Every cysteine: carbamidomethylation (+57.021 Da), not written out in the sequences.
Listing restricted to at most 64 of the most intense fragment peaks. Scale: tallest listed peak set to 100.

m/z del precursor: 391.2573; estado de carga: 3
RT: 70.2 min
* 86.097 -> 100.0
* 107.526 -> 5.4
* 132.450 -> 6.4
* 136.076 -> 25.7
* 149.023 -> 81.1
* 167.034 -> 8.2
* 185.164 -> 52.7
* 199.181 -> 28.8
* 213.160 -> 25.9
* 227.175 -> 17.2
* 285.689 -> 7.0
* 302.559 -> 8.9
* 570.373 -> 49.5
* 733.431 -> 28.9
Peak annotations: imm L/I (86.10) | imm Y (136.08) | a2 (185.16) | LI-CO internal (199.18) | b2 (213.16) | LI internal (227.18) | y5++ (285.69) | y5 (570.37) | y6 (733.43)
Peptide matches:
- IVLIYPLKGR (fairly high)
Precursor error: +1.0 ppm | Explained intensity: 75% | Bond coverage: 3 of 9 | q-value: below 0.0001 | Residues whose order the peaks leave open: I1-V2, P6-R10

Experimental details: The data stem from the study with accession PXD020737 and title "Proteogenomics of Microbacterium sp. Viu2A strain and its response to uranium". Source organism: Microbacterium sp. Digestion: trypsin. Acquisition instrument: Q Exactive HF.